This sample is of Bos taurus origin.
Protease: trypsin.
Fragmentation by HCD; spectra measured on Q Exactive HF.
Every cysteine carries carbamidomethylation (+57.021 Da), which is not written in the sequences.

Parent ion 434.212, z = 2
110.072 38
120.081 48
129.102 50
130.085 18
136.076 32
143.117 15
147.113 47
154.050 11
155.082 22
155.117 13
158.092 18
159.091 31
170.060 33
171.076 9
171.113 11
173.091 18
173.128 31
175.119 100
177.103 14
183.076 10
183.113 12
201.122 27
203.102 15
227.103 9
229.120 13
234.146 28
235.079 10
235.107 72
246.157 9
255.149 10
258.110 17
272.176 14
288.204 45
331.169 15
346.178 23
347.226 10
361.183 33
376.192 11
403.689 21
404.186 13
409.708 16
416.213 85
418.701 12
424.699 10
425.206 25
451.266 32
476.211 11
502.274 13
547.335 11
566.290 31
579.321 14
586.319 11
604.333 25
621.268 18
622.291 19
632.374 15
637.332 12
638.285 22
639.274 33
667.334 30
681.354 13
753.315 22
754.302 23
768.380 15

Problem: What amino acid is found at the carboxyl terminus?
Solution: Arginine, R.

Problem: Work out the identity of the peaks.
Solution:
y1 +R	175.119
y2 +L	288.204
y3 +Y	451.266
y4 +D	566.290
y5 +T	667.334
y1-NH3	158.092
y6-NH3^2	361.183
b2-H2O	183.076
a2	173.091
prec-H2O^2	425.206
imm(Y)	136.076

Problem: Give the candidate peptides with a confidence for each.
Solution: EATDYLR - almost certain, 99%

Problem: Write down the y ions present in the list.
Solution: y1, y2, y3, y4 and y5.

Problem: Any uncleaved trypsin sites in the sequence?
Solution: Zero missed sites.

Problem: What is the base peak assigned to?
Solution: The ion y1 gives the peak at m/z 175.119; it corresponds to the last residue (R), charge 1+.